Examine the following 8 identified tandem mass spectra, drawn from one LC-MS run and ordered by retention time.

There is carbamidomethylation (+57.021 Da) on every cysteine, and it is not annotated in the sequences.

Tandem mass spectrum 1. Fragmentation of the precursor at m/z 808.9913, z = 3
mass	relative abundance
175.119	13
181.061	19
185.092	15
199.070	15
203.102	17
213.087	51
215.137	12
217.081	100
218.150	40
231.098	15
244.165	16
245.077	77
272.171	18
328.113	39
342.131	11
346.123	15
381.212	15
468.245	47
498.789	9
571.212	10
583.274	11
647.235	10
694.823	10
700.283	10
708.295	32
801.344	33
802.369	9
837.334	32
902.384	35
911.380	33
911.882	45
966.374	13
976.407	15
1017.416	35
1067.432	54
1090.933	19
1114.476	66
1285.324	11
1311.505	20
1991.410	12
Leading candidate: DETEEGYRSEDPDTSMDSYAK, 99%
Mods: none | Precursor error: -1.1 ppm | Intensity explained: 76% | Neutral mass: 2423.952 Da
Assignments:
185.09: internal DP-CO
203.10: internal ET-CO
213.09: internal DP
217.08: a2
218.15: y2
231.10: internal ET
245.08: b2
328.11: b3-H2O
342.13: internal EDP
346.12: b3
381.21: y3
468.25: y4
583.27: y5
647.24: b11-H2O²⁺
801.34: y7
902.38: y8
911.38: y16²⁺
911.88: y16²⁺ isotope
1017.42: y9
1067.43: b9
1090.93: y19²⁺
1114.48: y10
1311.51: b11

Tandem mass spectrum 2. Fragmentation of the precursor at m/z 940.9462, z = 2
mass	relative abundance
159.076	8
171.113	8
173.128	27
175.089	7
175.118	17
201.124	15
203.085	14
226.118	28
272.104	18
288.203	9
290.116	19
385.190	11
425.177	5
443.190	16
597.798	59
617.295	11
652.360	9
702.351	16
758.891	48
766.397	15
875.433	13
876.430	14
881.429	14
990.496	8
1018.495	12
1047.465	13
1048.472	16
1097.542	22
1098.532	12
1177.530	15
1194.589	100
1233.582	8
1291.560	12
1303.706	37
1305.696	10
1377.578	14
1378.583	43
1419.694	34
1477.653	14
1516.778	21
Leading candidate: SAGTGSPQPPSFTYAQQR as its M+1 isotope, 90%
Mods: none | Intensity explained: 32% | Neutral mass: 1879.878 Da (M+1 peak)
Assignments:
159.08: b2
175.12: y1
443.19: b6-H2O
597.80: y10²⁺
1097.54: y9
1194.59: y10
1419.69: y12

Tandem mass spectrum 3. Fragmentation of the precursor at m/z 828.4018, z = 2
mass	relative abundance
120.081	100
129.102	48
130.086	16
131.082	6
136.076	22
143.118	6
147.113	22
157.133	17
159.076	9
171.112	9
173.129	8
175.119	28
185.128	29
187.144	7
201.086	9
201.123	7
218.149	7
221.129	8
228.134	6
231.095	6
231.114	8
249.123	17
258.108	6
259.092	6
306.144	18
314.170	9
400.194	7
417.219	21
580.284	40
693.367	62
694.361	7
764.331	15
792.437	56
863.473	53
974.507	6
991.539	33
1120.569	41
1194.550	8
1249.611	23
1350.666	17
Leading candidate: SAFTEEQAVLYNQR, 99%
Mods: none | Precursor error: -3.7 ppm | Intensity explained: 73% | Neutral mass: 1654.789 Da
Assignments:
120.08: Imm-F
131.08: a2
136.08: Imm-Y
143.12: internal AV-CO
159.08: b2
171.11: internal AV
175.12: y1
221.13: internal FT-CO
231.11: internal FT-H2O
249.12: internal FT
258.11: internal EQ
259.09: internal EE
306.14: b3
400.19: y3-NH3
417.22: y3
580.28: y4
693.37: y5
792.44: y6
863.47: y7
974.51: y8-NH3
991.54: y8
1120.57: y9
1249.61: y10
1350.67: y11

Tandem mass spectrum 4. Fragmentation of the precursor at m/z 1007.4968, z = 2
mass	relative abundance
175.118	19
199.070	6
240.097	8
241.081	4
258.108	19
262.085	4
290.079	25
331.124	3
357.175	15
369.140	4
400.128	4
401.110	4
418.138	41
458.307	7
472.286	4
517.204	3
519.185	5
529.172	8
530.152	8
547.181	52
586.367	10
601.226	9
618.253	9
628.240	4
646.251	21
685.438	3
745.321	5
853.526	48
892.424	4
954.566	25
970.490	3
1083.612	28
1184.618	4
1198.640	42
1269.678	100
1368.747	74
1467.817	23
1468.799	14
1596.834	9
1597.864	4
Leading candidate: CEQEVVADETPAVQAVLR, 99%
Mods: only the fixed ones | Precursor error: -2.3 ppm | Intensity explained: 89% | Neutral mass: 2012.979 Da
Assignments:
175.12: y1
240.10: internal EQ-H2O
258.11: internal EQ
262.09: a2
290.08: b2
357.18: internal QEV
400.13: b3-H2O
401.11: b3-NH3
418.14: b3
458.31: y4
519.19: a4
529.17: b4-H2O
530.15: b4-NH3
547.18: b4
586.37: y5
618.25: a5
628.24: b5-H2O
646.25: b5
685.44: y6
745.32: b6
853.53: y8
954.57: y9
1083.61: y10
1198.64: y11
1269.68: y12
1368.75: y13
1467.82: y14

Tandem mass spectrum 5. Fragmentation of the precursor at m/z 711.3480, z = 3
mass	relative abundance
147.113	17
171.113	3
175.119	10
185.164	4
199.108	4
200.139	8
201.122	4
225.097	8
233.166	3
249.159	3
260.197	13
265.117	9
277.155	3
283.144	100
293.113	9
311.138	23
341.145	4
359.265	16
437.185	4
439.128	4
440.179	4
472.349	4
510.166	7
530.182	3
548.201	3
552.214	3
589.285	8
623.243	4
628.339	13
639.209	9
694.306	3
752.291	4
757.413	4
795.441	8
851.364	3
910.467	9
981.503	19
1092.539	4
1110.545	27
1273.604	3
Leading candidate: [+42.0106]-EAFHGKFYEADCYIVLK, 90%
Mods: acetylation on the N-terminus | Precursor error: +6.4 ppm | Intensity explained: 36% | Neutral mass: 2131.022 Da
Assignments:
147.11: y1
260.20: y2
359.27: y3
437.19: internal CYI
439.13: internal DCY
440.18: internal FYE
472.35: y4
510.17: internal ADCY
552.21: internal DCYI
795.44: y6
910.47: y7
981.50: y8
1092.54: y9-H2O
1110.55: y9
1273.60: y10

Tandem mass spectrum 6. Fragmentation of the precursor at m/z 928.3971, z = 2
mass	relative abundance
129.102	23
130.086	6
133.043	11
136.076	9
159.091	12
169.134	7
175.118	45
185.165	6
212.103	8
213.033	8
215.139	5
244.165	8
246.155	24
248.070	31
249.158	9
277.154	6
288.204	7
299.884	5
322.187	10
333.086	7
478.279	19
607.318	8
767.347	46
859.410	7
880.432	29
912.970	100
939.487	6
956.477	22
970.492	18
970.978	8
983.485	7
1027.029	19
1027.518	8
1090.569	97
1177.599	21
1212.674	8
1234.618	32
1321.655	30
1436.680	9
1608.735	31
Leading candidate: SCN[+0.9840]GDSGSPLLCEGVFR, 99%
Mods: deamidation on N3 | Precursor error: -4.3 ppm | Intensity explained: 55% | Neutral mass: 1854.780 Da
Assignments:
133.04: Imm-C(cam)
175.12: y1
248.07: b2
322.19: y2
333.09: internal CN[+0.9840]G
478.28: y4
607.32: y5
767.35: y6
880.43: y7
1090.57: y9
1177.60: y10
1234.62: y11
1321.66: y12
1436.68: y13
1608.74: y15

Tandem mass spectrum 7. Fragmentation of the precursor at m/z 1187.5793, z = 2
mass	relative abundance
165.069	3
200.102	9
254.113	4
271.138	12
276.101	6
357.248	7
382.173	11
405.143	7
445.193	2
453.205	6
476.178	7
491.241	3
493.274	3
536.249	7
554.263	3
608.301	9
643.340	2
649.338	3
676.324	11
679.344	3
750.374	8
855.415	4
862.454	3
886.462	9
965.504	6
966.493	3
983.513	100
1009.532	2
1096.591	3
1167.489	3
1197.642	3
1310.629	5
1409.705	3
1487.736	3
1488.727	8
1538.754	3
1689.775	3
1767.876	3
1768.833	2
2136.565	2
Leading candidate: QAAQATLDDFDTLPPLGQDAASK as its M+1 isotope, 90%
Mods: none | Intensity explained: 68% | Neutral mass: 2373.144 Da (M+1 peak)
Assignments:
200.10: b2
254.11: b3-NH3
271.14: b3
382.17: b4-NH3
445.19: internal TLDD
453.21: b5-NH3
491.24: y5
493.27: internal PPLGQ
554.26: b6-NH3
608.30: internal PPLGQD
676.32: y7
886.46: y9
965.50: y10-H2O
966.49: y10-NH3
983.51: y10
1096.59: y11
1197.64: y12
1689.78: y16

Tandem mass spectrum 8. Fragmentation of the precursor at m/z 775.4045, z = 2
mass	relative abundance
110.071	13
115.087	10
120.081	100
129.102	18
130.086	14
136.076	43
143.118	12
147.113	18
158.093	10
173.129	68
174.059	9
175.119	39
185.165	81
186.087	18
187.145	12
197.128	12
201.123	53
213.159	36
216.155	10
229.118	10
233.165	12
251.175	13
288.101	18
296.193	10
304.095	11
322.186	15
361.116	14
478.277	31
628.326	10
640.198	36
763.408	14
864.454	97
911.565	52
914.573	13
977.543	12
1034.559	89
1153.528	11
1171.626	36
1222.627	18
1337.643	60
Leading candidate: IVDGMGITGVEGVFR, 99%
Mods: none | Precursor error: -1.7 ppm | Intensity explained: 60% | Neutral mass: 1548.794 Da
Assignments:
120.08: Imm-F
158.09: y1-NH3
175.12: y1
185.17: a2
201.12: internal VE-CO
213.16: b2
229.12: internal VE
304.10: internal DGM
322.19: y2
361.12: internal DGMG
478.28: y4
763.41: y7
864.45: y8
977.54: y9
1034.56: y10
1222.63: y12
1337.64: y13

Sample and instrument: Species of origin: Homo sapiens. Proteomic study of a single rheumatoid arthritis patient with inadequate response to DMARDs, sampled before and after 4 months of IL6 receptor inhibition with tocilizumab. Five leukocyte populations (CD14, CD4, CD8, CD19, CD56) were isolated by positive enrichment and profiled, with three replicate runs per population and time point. The sample: clinical group: rheumatoid arthritis; material: CD19+ B cells; treatment: tocilizumab; time: 4 months; method: LC-MS/MS Q Exactive. Fragmentation mode: HCD.